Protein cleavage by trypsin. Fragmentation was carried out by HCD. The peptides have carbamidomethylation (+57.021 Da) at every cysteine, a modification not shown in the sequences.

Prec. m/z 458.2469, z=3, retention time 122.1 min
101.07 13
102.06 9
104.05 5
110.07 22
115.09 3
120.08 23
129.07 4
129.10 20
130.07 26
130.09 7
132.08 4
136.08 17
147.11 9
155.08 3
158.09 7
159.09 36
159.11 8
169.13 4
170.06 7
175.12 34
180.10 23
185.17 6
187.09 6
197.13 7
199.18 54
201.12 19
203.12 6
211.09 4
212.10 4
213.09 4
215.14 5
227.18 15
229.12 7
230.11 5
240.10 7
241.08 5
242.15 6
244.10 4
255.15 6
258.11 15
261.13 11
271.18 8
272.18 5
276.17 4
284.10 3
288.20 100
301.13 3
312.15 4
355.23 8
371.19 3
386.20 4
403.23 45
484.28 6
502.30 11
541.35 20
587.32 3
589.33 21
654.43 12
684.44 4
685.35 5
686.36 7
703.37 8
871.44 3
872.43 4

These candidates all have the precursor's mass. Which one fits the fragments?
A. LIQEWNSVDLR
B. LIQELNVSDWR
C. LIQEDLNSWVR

Best fit: A
b and y ion matches: 10 for A, 4 for B and 4 for C.

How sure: 99%
Assignments:
y1	175.12
y2	288.20
y3	403.23
y4	502.30
y5	589.33
y6	703.37
b2	227.18
b3	355.23
b4	484.28
b7	871.44
y1-NH3	158.09
y2-NH3	271.18
y3-NH3	386.20
y7-NH3	872.43
a2	199.18
internal-DL-CO	201.12
internal-DL	229.12
internal-QE-CO	230.11
internal-QE-H2O	240.10
internal-IQ	242.15
internal-QE	258.11
internal-WN	301.13
internal-IQE	371.19
imm(Q)	101.07
imm(E)	102.06
imm(W)	159.09